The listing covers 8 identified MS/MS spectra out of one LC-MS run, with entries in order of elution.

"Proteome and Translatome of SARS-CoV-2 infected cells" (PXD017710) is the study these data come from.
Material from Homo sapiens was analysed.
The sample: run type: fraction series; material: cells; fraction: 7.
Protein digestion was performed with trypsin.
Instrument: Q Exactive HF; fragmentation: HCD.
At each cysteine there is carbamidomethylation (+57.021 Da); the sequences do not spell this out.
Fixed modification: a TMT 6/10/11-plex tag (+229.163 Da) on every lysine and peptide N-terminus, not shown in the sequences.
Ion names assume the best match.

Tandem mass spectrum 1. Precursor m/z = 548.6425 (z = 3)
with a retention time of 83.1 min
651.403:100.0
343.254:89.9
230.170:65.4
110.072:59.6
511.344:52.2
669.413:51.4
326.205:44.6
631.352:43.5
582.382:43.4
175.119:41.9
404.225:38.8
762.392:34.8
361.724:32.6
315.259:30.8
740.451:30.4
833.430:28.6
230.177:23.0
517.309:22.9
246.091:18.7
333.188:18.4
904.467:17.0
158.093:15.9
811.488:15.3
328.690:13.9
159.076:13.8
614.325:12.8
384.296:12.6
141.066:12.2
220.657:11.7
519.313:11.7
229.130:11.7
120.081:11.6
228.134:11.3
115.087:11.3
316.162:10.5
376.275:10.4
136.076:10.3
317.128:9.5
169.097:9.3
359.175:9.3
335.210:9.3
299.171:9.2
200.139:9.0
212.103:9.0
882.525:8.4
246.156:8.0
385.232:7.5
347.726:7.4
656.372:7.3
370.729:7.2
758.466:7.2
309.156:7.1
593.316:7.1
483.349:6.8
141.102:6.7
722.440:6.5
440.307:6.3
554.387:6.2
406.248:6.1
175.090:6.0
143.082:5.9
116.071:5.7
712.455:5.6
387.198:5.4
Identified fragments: 115.09 = int AA-CO, 141.07 = int AS-H2O, 141.10 = int PA-CO, 143.08 = int AA, 158.09 = y1-NH3+, 159.08 = int AS, 169.10 = int PA, 175.12 = y1+, 200.14 = int NL-CO, 228.13 = int NL, 229.13 = y2-NH3+, 230.17 = tag ion, 246.09 = int MN, 246.16 = y2+, 299.17 = int NLA, 315.26 = a1+, 316.16 = y3-NH3+, 317.13 = int AMN, 333.19 = y3+, 343.25 = b1+, 359.18 = int MNL, 387.20 = y4-NH3+, 404.23 = y4+, 440.31 = b2+, 483.35 = a3+, 511.34 = b3+, 517.31 = y5+, 554.39 = a4+, 582.38 = b4+, 614.33 = y6-NH3+, 631.35 = y6+, 651.40 = b5-H2O+, 669.41 = b5+, 712.46 = a6+, 722.44 = b6-H2O+, 740.45 = b6+, 762.39 = y7+, 811.49 = b7+, 833.43 = y8+, 882.53 = b8+, 904.47 = y9+
ID: IPAASAAAMNLASAR
Reliability: high, 99%

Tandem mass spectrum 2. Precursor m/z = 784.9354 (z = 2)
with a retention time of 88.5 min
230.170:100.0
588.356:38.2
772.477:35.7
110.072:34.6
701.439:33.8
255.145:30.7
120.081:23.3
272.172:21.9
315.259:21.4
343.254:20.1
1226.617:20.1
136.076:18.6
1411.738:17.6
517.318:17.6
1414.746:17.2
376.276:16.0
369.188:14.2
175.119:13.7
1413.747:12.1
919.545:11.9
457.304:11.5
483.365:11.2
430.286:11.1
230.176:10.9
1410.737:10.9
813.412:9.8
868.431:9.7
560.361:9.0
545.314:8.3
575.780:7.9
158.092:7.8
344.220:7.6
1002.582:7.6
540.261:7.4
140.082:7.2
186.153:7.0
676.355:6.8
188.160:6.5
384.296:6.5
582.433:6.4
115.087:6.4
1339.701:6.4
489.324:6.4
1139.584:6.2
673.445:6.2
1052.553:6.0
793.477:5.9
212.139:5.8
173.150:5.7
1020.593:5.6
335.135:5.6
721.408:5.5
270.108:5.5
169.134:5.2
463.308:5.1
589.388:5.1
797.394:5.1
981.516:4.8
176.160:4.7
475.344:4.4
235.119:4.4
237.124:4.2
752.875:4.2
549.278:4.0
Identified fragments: 120.08 = imm F, 136.08 = imm Y, 158.09 = y1-NH3+, 175.12 = y1+, 230.17 = tag ion, 255.15 = y2-NH3+, 272.17 = y2+, 315.26 = a1+, 343.25 = b1+, 369.19 = y3-NH3+, 430.29 = b2+, 489.32 = a3+, 517.32 = b3+, 549.28 = y4+, 560.36 = a4+, 588.36 = b4+, 673.45 = a5+, 701.44 = b5+, 772.48 = b6+, 797.39 = y6+, 868.43 = y7+, 919.55 = b7+, 981.52 = y8+, 1002.58 = b8-H2O+, 1020.59 = b8+, 1052.55 = y9+, 1139.58 = y10+, 1226.62 = y11+
ID: LSSAIAFTYNPR
Reliability: high, 99%

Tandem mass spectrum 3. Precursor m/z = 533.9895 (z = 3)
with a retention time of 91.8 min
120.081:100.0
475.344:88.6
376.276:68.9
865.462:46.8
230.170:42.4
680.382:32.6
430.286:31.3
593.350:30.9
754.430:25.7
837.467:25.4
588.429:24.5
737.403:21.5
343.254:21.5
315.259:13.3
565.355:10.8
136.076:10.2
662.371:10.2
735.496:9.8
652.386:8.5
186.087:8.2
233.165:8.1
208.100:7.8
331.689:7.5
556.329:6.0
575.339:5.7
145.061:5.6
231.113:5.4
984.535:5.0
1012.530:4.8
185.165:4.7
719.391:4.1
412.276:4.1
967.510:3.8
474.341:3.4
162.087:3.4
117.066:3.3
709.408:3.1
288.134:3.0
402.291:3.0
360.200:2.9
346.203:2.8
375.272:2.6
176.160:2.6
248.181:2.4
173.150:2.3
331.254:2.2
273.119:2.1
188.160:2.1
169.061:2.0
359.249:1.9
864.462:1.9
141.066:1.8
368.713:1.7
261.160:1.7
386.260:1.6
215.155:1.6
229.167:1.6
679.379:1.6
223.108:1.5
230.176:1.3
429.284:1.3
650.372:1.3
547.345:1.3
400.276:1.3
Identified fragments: 117.07 = int SG-CO, 120.08 = imm F, 136.08 = imm Y, 145.06 = int SG, 186.09 = int GQ, 230.17 = tag ion, 233.17 = int FL-CO, 261.16 = int FL, 273.12 = int SGQ, 315.26 = a1+, 343.25 = b1+, 359.25 = y1-NH3+, 376.28 = y1+, 402.29 = a2+, 412.28 = b2-H2O+, 430.29 = b2+, 475.34 = y2+, 565.36 = a3+, 575.34 = b3-H2O+, 588.43 = y3+, 593.35 = b3+, 652.39 = a4+, 662.37 = b4-H2O+, 680.38 = b4+, 709.41 = a5+, 719.39 = b5-H2O+, 735.50 = y4+, 737.40 = b5+, 837.47 = a6+, 865.46 = b6+, 984.54 = a7+, 1012.53 = b7+
ID: ISYSGQFLVK
Reliability: high, 99%

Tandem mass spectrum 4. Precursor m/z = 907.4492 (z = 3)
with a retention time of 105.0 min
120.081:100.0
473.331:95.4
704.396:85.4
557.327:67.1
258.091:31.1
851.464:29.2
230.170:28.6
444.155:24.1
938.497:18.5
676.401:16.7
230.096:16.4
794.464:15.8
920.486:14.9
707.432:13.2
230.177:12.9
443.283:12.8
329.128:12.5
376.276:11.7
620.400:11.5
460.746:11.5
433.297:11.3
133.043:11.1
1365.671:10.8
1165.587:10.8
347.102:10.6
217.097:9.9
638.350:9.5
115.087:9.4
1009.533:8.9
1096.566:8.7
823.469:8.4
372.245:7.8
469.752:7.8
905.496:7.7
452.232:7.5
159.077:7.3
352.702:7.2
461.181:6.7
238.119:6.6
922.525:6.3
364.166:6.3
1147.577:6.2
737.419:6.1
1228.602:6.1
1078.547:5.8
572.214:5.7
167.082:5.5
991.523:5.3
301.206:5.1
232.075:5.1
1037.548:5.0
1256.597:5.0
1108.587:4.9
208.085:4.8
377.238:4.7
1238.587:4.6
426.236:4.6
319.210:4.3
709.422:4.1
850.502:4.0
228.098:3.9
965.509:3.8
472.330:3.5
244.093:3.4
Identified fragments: 120.08 = imm F, 133.04 = imm C(cam), 159.08 = int SA, 230.10 = int PC-CO, 230.17 = tag ion, 232.08 = int CA, 244.09 = int DQ, 258.09 = int PC, 301.21 = b1+, 329.13 = int PCA, 347.10 = int CAD, 372.25 = b2+, 376.28 = y1+, 443.28 = b3+, 444.16 = int PCAD, 473.33 = y2+, 557.33 = b4+, 572.21 = int PCADQ, 620.40 = y3+, 676.40 = a5+, 704.40 = b5+, 707.43 = y4+, 794.46 = y5+, 823.47 = a6+, 851.46 = b6+, 905.50 = y6-NH3+, 920.49 = b7-H2O+, 922.53 = y6+, 938.50 = b7+, 991.52 = b8-H2O+, 1009.53 = b8+, 1037.55 = y7+, 1078.55 = b9-H2O+, 1096.57 = b9+, 1108.59 = y8+, 1228.60 = a10+, 1238.59 = b10-H2O+, 1256.60 = b10+, 1365.67 = y10+
ID: AAANFFSASCVPCADQSSFPK
Reliability: high, 99%

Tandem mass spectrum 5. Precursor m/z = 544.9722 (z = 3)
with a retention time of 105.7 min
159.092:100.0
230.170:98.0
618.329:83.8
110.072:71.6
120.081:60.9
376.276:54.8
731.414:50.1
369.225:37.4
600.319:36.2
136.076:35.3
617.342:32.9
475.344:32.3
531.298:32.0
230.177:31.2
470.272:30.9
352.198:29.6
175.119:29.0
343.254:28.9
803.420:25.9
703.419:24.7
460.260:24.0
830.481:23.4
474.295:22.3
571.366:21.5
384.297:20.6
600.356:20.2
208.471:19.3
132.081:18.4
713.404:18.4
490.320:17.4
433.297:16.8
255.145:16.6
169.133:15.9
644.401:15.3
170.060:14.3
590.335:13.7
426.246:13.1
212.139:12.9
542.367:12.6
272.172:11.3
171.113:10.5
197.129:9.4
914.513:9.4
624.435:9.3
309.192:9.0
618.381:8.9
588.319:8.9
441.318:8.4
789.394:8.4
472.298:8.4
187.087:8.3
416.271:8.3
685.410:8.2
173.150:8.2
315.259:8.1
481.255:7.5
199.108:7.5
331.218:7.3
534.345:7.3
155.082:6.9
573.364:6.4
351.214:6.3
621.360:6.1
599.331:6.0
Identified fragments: 120.08 = imm F, 159.09 = imm W, 171.11 = int TP-CO, 175.12 = y1+, 199.11 = int TP, 230.17 = tag ion, 255.15 = y2-NH3+, 272.17 = y2+, 331.22 = b1+, 351.21 = y3-H2O+, 352.20 = y3-NH3+, 369.23 = y3+, 460.26 = b2+, 470.27 = y4+, 531.30 = b3+, 590.34 = a4+, 599.33 = y5-H2O+, 600.32 = b4-H2O+, 617.34 = y5+, 618.33 = b4+, 703.42 = a5+, 713.40 = b5-H2O+, 731.41 = b5+, 803.42 = y6+, 830.48 = b6+
ID: TEASLVWFTPPR
Reliability: high, 99%

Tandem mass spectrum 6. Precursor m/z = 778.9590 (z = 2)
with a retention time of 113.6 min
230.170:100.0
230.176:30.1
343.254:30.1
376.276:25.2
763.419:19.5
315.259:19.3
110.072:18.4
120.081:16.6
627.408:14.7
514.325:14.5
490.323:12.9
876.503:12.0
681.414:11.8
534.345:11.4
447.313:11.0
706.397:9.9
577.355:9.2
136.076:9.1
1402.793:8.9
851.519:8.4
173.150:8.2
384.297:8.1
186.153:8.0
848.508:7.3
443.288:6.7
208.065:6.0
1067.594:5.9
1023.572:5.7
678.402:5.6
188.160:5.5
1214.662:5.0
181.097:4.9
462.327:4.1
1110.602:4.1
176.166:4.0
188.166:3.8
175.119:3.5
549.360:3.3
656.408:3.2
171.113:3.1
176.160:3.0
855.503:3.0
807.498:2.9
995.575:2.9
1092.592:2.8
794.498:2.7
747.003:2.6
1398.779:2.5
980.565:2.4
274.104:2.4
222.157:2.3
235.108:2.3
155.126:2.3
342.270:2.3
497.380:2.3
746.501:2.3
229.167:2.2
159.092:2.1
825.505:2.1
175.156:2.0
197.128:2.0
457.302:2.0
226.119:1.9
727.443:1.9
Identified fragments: 120.08 = imm F, 171.11 = int GL, 230.17 = tag ion, 235.11 = int FS, 274.10 = int SEG, 315.26 = a1+, 343.25 = b1+, 376.28 = y1+, 447.31 = y2+, 462.33 = a2+, 490.32 = b2+, 534.35 = y3+, 549.36 = a3+, 577.36 = b3+, 678.40 = a4+, 681.41 = y4+, 706.40 = b4+, 763.42 = b5+, 794.50 = y5+, 848.51 = a6+, 851.52 = y6+, 876.50 = b6+, 980.57 = y7+, 995.58 = a7+, 1023.57 = b7+, 1067.59 = y8+, 1092.59 = b8-H2O+, 1110.60 = b8+, 1214.66 = y9+
ID: LFSEGLFSAK
Reliability: high, 99%

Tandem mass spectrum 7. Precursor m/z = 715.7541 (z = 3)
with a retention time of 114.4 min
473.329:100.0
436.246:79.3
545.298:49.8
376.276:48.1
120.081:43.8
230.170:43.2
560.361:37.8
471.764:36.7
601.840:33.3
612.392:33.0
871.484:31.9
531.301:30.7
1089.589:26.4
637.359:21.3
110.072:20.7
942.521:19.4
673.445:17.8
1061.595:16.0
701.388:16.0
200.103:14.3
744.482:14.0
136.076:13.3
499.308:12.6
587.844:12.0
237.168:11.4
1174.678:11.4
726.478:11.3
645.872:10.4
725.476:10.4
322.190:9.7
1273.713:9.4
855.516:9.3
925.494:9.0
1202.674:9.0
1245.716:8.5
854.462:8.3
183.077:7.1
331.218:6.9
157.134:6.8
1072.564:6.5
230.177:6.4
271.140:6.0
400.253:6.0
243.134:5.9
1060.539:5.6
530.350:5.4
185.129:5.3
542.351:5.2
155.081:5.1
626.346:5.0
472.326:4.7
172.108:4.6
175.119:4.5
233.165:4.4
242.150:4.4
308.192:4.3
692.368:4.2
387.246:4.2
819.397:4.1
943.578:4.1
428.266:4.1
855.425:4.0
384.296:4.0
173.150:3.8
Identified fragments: 120.08 = imm F, 157.13 = int LA-CO, 172.11 = int AQ-CO, 185.13 = int LA, 200.10 = int AQ, 230.17 = tag ion, 237.17 = y2++, 243.13 = int EL, 271.14 = int AQA, 322.19 = b3++, 376.28 = y1+, 428.27 = y6-NH3++, 436.25 = b5++, 471.76 = b6++, 473.33 = y2+, 542.35 = y3-H2O+, 545.30 = b7++, 560.36 = y3+, 601.84 = b8++, 626.35 = b3-NH3+, 637.36 = b9++, 673.45 = y4+, 701.39 = b10++, 726.48 = y5-H2O+, 744.48 = y5+, 854.46 = b5-NH3+, 855.52 = y6-NH3+, 871.48 = b5+, 925.49 = b6-NH3+, 942.52 = b6+, 943.58 = y7+, 1061.60 = a7+, 1072.56 = b7-NH3+, 1089.59 = b7+, 1174.68 = a8+, 1202.67 = b8+, 1245.72 = a9+, 1273.71 = b9+
ID: RQELDAFLAQALSPK
Reliability: high, 99%

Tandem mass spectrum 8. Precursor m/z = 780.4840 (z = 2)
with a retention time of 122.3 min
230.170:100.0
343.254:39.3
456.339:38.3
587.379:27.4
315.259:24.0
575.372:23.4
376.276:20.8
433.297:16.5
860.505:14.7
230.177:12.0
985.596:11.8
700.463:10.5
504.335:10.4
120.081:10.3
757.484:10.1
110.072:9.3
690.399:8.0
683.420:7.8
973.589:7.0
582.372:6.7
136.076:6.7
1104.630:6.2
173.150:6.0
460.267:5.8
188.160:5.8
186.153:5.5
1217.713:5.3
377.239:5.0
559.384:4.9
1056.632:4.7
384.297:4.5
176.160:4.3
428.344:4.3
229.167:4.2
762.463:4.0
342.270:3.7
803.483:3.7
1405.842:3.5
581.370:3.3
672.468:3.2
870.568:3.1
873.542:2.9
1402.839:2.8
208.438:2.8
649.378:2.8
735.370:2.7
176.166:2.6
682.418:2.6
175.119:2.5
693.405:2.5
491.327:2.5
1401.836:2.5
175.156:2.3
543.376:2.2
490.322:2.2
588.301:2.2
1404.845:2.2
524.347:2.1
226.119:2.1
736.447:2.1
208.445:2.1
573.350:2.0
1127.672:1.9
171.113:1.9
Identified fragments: 171.11 = int LG, 230.17 = tag ion, 315.26 = a1+, 343.25 = b1+, 376.28 = y1+, 428.34 = a2+, 433.30 = y2+, 456.34 = b2+, 504.34 = y3+, 559.38 = a3+, 575.37 = y4+, 587.38 = b3+, 672.47 = a4+, 690.40 = y5+, 700.46 = b4+, 757.48 = b5+, 803.48 = y6+, 860.51 = y7+, 870.57 = b6+, 973.59 = y8+, 985.60 = b7+, 1056.63 = b8+, 1104.63 = y9+, 1127.67 = b9+, 1217.71 = y10+
ID: ILMLGLDAAGK
Reliability: high, 99%